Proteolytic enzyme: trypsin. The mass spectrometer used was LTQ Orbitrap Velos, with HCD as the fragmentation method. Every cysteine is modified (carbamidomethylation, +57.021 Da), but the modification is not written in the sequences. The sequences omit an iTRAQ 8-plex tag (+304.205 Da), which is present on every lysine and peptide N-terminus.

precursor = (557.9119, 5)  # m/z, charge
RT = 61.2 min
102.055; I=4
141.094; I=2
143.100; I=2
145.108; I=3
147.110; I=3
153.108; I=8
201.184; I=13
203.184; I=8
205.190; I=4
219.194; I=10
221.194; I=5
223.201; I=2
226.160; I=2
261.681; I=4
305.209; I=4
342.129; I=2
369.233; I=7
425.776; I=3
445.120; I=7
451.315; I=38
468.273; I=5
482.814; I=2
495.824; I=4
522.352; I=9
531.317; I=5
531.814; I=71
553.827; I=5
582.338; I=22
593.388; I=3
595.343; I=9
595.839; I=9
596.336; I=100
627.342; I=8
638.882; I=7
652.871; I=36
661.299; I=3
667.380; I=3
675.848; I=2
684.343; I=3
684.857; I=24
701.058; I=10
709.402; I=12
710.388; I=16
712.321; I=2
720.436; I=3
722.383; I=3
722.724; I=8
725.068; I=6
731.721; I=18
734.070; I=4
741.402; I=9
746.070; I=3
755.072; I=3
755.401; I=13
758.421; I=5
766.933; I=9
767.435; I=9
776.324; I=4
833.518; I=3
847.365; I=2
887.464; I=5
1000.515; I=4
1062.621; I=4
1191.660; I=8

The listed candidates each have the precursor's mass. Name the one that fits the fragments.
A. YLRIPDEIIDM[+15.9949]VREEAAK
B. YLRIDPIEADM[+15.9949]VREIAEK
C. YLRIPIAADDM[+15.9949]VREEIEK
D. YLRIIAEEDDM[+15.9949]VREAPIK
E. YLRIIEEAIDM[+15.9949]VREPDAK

Answer: A
Ion matches (b and y): 20 for A, 9 for B, 5 for C, 7 for D and 8 for E.

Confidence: very high
Interpreted peaks:
imm. E: 102.06
y1++: 226.16
y2++: 261.68
intact tag: 305.21
internal-PDE: 342.13
b3++: 369.23
b4++: 425.78
y1: 451.32
b1: 468.27
y2: 522.35
b6++: 531.81
y7++: 553.83
y3: 593.39
y8-CH4SO++: 595.34
y8-CH4SO++ isotope: 595.84
b7++: 596.34
y8++: 627.34
b8++: 652.87
y9-H2O++: 675.85
y9++: 684.86
y10-CH4SO++: 709.40
b3-NH3: 720.44
b15+++: 731.72
y10++: 741.40
b16+++: 755.40
b10-NH3++: 758.42
b10++: 766.93
b10++ isotope: 767.44
b4-NH3: 833.52
b6: 1062.62
b7: 1191.66